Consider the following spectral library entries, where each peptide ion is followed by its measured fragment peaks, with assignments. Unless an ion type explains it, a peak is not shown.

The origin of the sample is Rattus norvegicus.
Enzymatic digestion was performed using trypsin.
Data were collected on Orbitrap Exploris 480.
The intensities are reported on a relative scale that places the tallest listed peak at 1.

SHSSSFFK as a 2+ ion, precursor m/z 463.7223
120.0807 Th / 1.00 imm F
225.0981 Th / 0.94 b2
147.1128 Th / 0.63 y1
702.3454 Th / 0.52 y6
294.1813 Th / 0.30 y2
197.1032 Th / 0.26 a2
420.2056 Th / 0.21 y7^2+
615.2521 Th / 0.16 b6-18
244.0925 Th / 0.11 int. SSS-18
615.3143 Th / 0.11 y5
468.1841 Th / 0.10 b5-18
312.1300 Th / 0.09 b3
411.2010 Th / 0.08 y7-18^2+
486.1930 Th / 0.08 b5
633.2623 Th / 0.08 b6
441.2494 Th / 0.07 y3
454.7162 Th / 0.07 p-18^2+
605.2664 Th / 0.06 a6
175.0715 Th / 0.04 int. SS
304.1288 Th / 0.04 int. SSF-18
409.1725 Th / 0.04 int. SSSF
262.1033 Th / 0.04 int. SSS
528.2833 Th / 0.04 y4
762.3216 Th / 0.03 b7-18
381.1506 Th / 0.03 b4-18
217.0979 Th / 0.03 int. SF-18
235.1078 Th / 0.03 int. SF
317.1349 Th / 0.03 b6^2+
399.1621 Th / 0.02 b4
322.1397 Th / 0.02 int. SSF
780.3340 Th / 0.02 b7
207.1132 Th / 0.02 int. SF-28
Assignment confidence: very strong, 99%

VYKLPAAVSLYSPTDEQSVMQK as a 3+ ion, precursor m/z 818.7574
136.0757 Th / 1.00 imm Y
129.1022 Th / 0.94 y1-18
1162.5386 Th / 0.83 y10
743.4351 Th / 0.36 b7
911.5339 Th / 0.32 b9-18
1249.5690 Th / 0.32 y11
147.1127 Th / 0.25 y1
240.1339 Th / 0.20 int. PAA
1065.4814 Th / 0.18 y9
235.1442 Th / 0.18 a2
406.2122 Th / 0.17 y3
504.3186 Th / 0.17 b4
964.4344 Th / 0.17 y8
842.5158 Th / 0.15 b8
592.3147 Th / 0.15 y5
258.1449 Th / 0.14 y2-17
1412.6371 Th / 0.14 y12
929.5445 Th / 0.14 b9
849.4162 Th / 0.13 y7
275.1721 Th / 0.12 y2
720.3672 Th / 0.11 y6
1042.6328 Th / 0.10 b10
465.2776 Th / 0.09 b9^2+
571.2381 Th / 0.08 int. PTDEQ
616.2866 Th / 0.08 y11-18^2+
263.1394 Th / 0.07 b2
Assignment confidence: very strong, 99%

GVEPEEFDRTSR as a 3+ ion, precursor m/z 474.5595
129.1022 Th / 1.00 a2
1136.5325 Th / 0.63 y9
157.0971 Th / 0.20 b2
175.1189 Th / 0.15 y1
1265.5748 Th / 0.15 y10
910.4367 Th / 0.12 y7
1039.4810 Th / 0.12 y8
781.3957 Th / 0.09 y6
519.2995 Th / 0.08 y4
199.1079 Th / 0.07 int. EP-28
120.0808 Th / 0.06 imm F
209.0921 Th / 0.06 int. EP-18
379.5166 Th / 0.05 y9^3+
227.1024 Th / 0.05 int. EP
201.1236 Th / 0.04 int. VE-28
363.1993 Th / 0.03 y3
617.3022 Th / 0.03 y5-17
241.0820 Th / 0.03 int. EE-18
559.7646 Th / 0.02 y9-18^2+
338.1336 Th / 0.02 int. EPE-18
618.2401 Th / 0.02 int. PEEFD
259.0926 Th / 0.02 int. EE
317.6671 Th / 0.02 y5^2+
356.1453 Th / 0.01 int. EPE
286.1388 Th / 0.01 b3
229.1180 Th / 0.01 int. VE
Assignment confidence: very strong, 99%